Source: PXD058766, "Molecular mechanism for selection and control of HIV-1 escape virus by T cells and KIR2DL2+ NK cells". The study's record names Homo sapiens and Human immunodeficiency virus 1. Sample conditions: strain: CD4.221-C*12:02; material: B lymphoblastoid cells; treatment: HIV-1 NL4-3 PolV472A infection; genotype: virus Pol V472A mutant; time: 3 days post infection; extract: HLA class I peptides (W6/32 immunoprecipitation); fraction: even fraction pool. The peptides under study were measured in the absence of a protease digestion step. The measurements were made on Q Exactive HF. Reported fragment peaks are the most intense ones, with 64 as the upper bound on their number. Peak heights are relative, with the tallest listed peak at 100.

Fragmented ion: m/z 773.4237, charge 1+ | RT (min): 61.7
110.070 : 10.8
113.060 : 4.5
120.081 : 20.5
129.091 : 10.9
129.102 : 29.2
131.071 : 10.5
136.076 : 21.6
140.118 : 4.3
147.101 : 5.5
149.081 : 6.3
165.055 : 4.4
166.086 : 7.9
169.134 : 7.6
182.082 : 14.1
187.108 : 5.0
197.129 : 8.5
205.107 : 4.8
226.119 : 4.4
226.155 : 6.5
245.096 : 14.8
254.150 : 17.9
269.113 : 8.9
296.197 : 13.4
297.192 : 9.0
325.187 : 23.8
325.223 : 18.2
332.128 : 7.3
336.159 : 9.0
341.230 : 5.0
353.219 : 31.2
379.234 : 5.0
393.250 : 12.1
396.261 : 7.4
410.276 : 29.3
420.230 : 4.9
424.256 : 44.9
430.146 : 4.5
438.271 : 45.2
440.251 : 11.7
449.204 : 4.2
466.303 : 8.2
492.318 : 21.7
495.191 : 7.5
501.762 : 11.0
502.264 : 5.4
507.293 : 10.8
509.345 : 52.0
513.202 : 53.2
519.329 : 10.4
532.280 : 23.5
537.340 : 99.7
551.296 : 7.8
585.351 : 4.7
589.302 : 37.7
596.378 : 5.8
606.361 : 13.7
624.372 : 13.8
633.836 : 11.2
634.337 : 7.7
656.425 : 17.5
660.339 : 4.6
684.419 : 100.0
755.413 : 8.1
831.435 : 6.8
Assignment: LAGPVVSM, probability 90% or LPGGLVSM, probability 10%
Molecular formula: C34H60N8O10S
Mass error: +1.4 ppm
Explained intensity: 42%
Bond coverage: 6 of 7
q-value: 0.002
Protein match: WD repeat and HMG-box DNA-binding protein 1 (WDHD1, O75717)
Protein positions: 569-576
Measured neutral mass: 772.416 Da
Fragment matches for the leading candidate: [(226.119, "internal-AGP"), (254.150, "internal-GPV"), (296.197, "internal-PVV"), (325.187, "internal-AGPV"), (336.159, "y3"), (353.219, "internal-GPVV"), (410.276, "a5"), (438.271, "b5"), (509.345, "a6"), (519.329, "b6-H2O"), (532.280, "y5"), (537.340, "b6"), (589.302, "y6"), (596.378, "a7"), (606.361, "b7-H2O"), (624.372, "b7"), (660.339, "y7"), (755.413, "parent-H2O")]